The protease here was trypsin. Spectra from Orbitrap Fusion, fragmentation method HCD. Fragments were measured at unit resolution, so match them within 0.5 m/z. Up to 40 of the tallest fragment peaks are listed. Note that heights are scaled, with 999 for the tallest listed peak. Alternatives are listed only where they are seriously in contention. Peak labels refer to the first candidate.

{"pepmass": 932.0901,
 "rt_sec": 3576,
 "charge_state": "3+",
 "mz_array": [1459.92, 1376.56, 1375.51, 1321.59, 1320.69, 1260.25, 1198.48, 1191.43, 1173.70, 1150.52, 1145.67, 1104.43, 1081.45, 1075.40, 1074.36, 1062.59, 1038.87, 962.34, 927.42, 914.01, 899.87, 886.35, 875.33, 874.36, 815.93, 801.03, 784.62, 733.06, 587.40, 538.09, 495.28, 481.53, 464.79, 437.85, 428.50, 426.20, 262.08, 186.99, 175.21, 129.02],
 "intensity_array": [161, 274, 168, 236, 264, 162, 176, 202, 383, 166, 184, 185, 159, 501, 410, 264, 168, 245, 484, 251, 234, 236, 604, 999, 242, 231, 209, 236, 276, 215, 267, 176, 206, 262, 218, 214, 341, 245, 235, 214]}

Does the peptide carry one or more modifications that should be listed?
Modifications to report: none.

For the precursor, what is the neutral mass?
Using (m/z − 1.00728) × 3, the mass is 2793.248 Da.

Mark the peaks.
175.21 → y1 +R
874.36 → y7
437.85 → y7++
481.53 → y8++ +S
1062.59 → y9 +T
1191.43 → y10 +E
1320.69 → y11 +E
927.42 → b9
1074.36 → b10 +F
538.09 → b10++
1173.70 → b11 +V
587.40 → b11++
1375.51 → b13 +SD
1145.67 → a11
875.33 → y7 13C
1321.59 → y11 13C

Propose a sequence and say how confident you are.
ANNRAAEEAFVSDVEETSPGTEWER
Confidence: 0.99

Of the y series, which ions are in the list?
y1, y7, y8, y9, y10 and y11.